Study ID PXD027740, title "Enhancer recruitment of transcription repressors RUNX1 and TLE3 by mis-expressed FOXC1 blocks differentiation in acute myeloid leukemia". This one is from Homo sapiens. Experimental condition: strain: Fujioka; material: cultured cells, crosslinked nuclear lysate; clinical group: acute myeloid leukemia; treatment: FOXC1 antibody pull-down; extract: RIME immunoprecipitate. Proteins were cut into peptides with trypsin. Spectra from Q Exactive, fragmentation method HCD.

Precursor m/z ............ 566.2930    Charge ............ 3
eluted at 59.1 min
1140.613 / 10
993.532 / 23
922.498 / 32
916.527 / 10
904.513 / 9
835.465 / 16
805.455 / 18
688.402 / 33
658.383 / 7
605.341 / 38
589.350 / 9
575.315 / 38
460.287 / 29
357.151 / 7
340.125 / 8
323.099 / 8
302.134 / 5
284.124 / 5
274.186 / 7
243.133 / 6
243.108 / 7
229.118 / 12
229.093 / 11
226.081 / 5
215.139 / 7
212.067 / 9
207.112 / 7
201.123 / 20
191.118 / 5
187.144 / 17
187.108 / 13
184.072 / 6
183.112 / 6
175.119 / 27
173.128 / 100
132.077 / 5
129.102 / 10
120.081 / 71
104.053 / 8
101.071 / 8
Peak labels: 175.119 -> y1 +R, 274.186 -> y2 +V, 460.287 -> y3 +K(cm), 575.315 -> y4 +D, 688.402 -> y5 +I, 835.465 -> y6 +F, 922.498 -> y7 +S, 993.532 -> y8 +A, 1140.613 -> y9 +F, 201.123 -> b2 +SL, 183.112 -> b2-H2O, 173.128 -> a2, 229.093 -> int. NN, 229.118 -> int. ID, 243.108 -> int. NQ, 302.134 -> int. DK(cm), 357.151 -> int. NNQ, 101.071 -> imm(Q), 120.081 -> imm(F)
Sequence: SLNNQFASFIDK(cm)VR
Estimated confidence: 75%
Observed mass: 1695.857 Da